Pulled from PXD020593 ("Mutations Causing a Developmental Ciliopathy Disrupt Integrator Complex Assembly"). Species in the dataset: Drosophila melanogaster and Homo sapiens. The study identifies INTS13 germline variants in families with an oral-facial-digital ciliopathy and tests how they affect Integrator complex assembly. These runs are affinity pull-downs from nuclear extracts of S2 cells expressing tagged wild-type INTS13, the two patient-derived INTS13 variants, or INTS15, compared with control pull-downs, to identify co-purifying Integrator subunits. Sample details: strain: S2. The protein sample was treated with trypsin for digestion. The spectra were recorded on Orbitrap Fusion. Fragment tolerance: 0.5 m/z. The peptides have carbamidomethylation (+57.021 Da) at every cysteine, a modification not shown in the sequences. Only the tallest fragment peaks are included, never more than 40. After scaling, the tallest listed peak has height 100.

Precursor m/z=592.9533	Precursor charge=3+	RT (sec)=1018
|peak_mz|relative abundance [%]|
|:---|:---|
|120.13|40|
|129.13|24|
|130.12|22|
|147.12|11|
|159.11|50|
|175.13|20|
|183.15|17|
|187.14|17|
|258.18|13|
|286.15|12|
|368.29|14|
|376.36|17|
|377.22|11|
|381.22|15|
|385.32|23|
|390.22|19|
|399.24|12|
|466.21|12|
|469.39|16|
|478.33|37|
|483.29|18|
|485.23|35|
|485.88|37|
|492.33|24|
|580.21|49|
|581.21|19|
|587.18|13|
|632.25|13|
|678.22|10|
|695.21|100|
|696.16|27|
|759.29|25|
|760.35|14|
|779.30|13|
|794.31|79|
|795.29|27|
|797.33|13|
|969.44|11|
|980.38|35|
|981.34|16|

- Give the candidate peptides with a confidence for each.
  - HKEPGTFWVDNYQR (99%)

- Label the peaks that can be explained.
  120.13  imm F
159.11  imm W
175.13  y1
286.15  y2-NH3
390.22  b7-H2O++
399.24  b7++
466.21  y3
483.29  b8-H2O++
580.21  y4
581.21  y4 isotope
587.18  parent-H2O+++
632.25  b6-H2O
678.22  y5-NH3
695.21  y5
696.16  y5 isotope
779.30  b7-H2O
794.31  y6
795.29  y6 isotope
797.33  b7
980.38  y7
981.34  y7 isotope

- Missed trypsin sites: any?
  The peptide has 1, after K2.

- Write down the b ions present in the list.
  b7.

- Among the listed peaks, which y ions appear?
  y1, y3, y4, y5, y6 and y7.